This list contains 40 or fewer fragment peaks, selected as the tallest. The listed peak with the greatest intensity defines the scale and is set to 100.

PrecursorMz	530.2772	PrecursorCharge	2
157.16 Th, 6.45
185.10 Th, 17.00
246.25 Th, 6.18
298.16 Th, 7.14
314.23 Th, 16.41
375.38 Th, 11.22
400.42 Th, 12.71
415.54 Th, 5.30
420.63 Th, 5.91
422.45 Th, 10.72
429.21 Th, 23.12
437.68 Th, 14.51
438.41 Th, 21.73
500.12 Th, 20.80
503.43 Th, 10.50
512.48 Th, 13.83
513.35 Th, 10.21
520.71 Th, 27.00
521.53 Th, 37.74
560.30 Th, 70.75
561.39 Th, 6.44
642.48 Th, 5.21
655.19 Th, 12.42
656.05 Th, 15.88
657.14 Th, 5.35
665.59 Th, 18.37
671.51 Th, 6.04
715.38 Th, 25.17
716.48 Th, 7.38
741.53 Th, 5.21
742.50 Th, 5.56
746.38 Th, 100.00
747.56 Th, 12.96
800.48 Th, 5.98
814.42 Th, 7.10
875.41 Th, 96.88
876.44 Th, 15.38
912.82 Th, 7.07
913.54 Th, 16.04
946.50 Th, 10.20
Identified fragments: 157.16 (a2), 185.10 (b2), 246.25 (y2), 314.23 (b3), 375.38 (y3), 429.21 (y7-H2O 2+), 438.41 (y7 2+), 500.12 (b4), 503.43 (y4), 521.53 (precursor-H2O 2+), 560.30 (y5), 561.39 (y5 isotope), 746.38 (y6), 747.56 (y6 isotope), 814.42 (b7), 875.41 (y7), 876.44 (y7 isotope), 913.54 (b8), 946.50 (y8)
Interpretation: LAEWGQEVK
Probability correct: 99%
Lower-ranked matches: none found
Elemental formula: C48H74N12O15; Error: +0.2 ppm; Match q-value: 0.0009; Measured neutral mass: 1058.540 Da

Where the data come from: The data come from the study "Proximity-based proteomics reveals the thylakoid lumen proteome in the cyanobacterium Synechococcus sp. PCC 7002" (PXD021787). The study's record names Synechococcus sp. and Picosynechococcus sp. PCC 7002. APEX2 proximity labelling was used to map the thylakoid lumen proteome of the cyanobacterium Synechococcus sp. PCC 7002. Biotinylated proteins from cells expressing lumen-targeted PsbU-APEX2 were compared with those from cells expressing cytoplasmic GFP-APEX2 (two independent samples each) by label-free proteomics. Sample details: strain: PCC 7002; material: cells; medium: A+ medium, 37 °C, continuous light; treatment: biotin-phenol 2.5 mM 30 min then H2O2 10 mM 1 min (APEX2 labelling); extract: streptavidin enrichment of biotinylated proteins, on-bead trypsin digest. Peptides were generated by digestion with trypsin. Run on Q Exactive HF-X. MS2 resolution: low (0.5 m/z tolerance).